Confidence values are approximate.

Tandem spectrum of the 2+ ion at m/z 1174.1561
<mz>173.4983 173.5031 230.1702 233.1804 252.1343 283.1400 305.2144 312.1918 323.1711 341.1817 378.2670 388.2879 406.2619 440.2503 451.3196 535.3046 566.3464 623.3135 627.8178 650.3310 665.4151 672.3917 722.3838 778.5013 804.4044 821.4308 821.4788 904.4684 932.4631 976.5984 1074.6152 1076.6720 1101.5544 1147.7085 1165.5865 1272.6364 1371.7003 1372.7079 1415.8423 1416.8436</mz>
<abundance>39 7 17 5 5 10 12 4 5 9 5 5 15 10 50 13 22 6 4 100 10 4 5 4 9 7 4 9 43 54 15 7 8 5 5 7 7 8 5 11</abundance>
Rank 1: [TMTpro]-TEDPGQPATAVPTLVDK[TMTpro]
Probability: 99%
PTMs: a TMTpro tag on the N-terminus and a TMTpro tag on K17
Elemental formula: C91[13C]14H173N21[15N]4O34
From protein: WW and C2 domain containing 2 (Wwc2, D4AEJ5)
Residues the ladder does not order: P4-G5, P7-A10, P12-T13
Fragment annotation:
mz,ion
283.1400,int PGQ
305.2144,whole tag
312.1918,int PTL
341.1817,int PATA
378.2670,a1+
406.2619,b1+
440.2503,int PATAV
451.3196,y1+
535.3046,b2+
566.3464,y2+
650.3310,b3+
665.4151,y3+
778.5013,y4+
804.4044,b5+
904.4684,a6+
932.4631,b6+
976.5984,y6+
1272.6364,b10+
1371.7003,b11+
1372.7079,b11+ 13C
1415.8423,y11+

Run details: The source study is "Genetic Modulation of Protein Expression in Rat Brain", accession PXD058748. Taxon: Rattus norvegicus. Conditions of this sample: material: whole brain. Proteins were proteolysed with trypsin. Spectra from Orbitrap Fusion, fragmentation method HCD.